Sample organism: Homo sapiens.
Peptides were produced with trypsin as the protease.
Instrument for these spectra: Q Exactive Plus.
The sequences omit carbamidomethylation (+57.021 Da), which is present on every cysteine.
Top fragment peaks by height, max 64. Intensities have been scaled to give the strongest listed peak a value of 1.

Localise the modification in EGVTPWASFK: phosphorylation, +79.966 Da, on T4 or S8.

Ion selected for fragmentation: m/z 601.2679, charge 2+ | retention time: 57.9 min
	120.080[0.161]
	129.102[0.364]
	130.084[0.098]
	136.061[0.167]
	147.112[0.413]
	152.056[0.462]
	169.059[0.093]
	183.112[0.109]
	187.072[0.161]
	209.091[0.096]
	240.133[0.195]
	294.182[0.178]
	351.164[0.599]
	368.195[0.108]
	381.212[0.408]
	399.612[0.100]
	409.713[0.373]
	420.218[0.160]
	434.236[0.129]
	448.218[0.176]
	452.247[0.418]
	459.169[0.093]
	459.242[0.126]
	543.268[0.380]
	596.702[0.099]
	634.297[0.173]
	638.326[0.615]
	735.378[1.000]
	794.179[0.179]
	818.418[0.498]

The site turns out to be T4: EGVT[Phospho]PWASFK. It is T4, and not S8, that fits y4 at 452.247, y5 at 638.326 and y6 at 735.378.

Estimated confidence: high
Fragment matches:
ion	m/z
y6	735.38
y5	638.33
y7-H3PO4	818.42
y4	452.25
y1	147.11
y3	381.21
y7-H3PO4^2	409.71
y1-H2O	129.10
y2	294.18
b2	187.07
immonium F	120.08
y4-H2O	434.24
y8-H3PO4^2	459.24
y6^2	368.20
y1-NH3	130.08
b2-H2O	169.06